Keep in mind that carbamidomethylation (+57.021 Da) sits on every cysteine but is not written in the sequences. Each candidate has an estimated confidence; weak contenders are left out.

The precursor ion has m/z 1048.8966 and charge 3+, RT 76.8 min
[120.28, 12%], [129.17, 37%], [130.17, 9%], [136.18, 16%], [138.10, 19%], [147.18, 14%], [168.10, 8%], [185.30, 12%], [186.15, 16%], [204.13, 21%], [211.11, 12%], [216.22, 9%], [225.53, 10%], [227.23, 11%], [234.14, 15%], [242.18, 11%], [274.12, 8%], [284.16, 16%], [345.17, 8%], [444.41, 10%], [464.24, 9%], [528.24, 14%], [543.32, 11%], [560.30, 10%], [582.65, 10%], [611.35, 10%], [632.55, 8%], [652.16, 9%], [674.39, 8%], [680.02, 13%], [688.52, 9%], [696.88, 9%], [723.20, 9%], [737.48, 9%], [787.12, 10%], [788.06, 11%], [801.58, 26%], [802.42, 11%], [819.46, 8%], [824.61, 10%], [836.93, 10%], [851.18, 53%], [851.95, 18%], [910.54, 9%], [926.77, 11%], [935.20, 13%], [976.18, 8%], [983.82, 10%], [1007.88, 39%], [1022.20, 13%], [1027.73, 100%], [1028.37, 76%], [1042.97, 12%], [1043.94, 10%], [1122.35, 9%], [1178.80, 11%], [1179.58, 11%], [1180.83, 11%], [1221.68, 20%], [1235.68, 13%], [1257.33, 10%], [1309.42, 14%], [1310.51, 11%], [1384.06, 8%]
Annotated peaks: 147.18 [y(1)], 234.14 [y(2)], 528.24 [y(4)], 674.39 [y(11)²⁺], 444.41 [b(7)²⁺], 688.52 [b(11)²⁺], 801.58 [b(13)²⁺], 851.18 [b(14)²⁺], 1122.35 [b(19)²⁺], 1179.58 [b(20)²⁺], 1235.68 [b(21)²⁺], 1309.42 [b(22)²⁺], 129.17 [y(1)-H2O], 216.22 [y(2)-H2O], 1007.88 [b(17)²⁺ or y(17)²⁺], 1042.97 [p-H2O³⁺], 120.28 [F immonium]
Peptide: TIVRFNRPFLMIIVPTDTQNIFFM(+15.99)SK
Est. probability: 90%
Modifications: oxidation on M24 | Formula: C146H230N36O37S2 | Precursor mass error: +0.5 ppm | Matched intensity: 31% | Bond coverage: 11 of 25 | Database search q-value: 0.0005

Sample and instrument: In terms of species, the sample is from Homo sapiens. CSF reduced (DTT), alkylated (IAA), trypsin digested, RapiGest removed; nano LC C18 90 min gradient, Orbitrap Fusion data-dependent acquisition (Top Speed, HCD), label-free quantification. Recorded for this sample: material: cerebrospinal fluid; time: first demyelinating attack. Digestion enzyme: trypsin. Data acquired on Orbitrap Fusion. Fragment tolerance: 0.5 m/z.